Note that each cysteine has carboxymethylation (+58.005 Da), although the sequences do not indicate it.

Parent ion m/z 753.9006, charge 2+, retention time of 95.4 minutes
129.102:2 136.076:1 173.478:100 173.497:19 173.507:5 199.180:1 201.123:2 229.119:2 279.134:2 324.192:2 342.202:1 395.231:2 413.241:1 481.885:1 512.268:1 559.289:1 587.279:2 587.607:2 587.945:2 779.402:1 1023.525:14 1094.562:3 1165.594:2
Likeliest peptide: EVLAAPFTEQVFR (prob. 90%)
PTMs: none | Chemical formula: C70H107N17O20 | Precursor mass error: -0.8 ppm | Share of listed intensity explained: 19% | Bond coverage: 5 of 12 | Neutral mass: 1505.787 Da
Peaks accounted for:
y6	779.402
y8	1023.525
y8^2	512.268
y9	1094.562
y10	1165.594
b2	229.119
b3	342.202
b4	413.241
b3-H2O	324.192
b4-H2O	395.231
a2	201.123

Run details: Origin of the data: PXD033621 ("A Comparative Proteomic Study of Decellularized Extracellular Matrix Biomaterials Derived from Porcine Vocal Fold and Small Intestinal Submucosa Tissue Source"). Sampled organism(s): Sus scrofa. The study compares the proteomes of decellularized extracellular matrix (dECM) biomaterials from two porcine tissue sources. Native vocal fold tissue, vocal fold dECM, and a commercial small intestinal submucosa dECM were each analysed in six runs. Sample conditions: material: vocal fold; treatment: decellularized. Proteins were cut into peptides with trypsin. The peptides were measured on Orbitrap Fusion.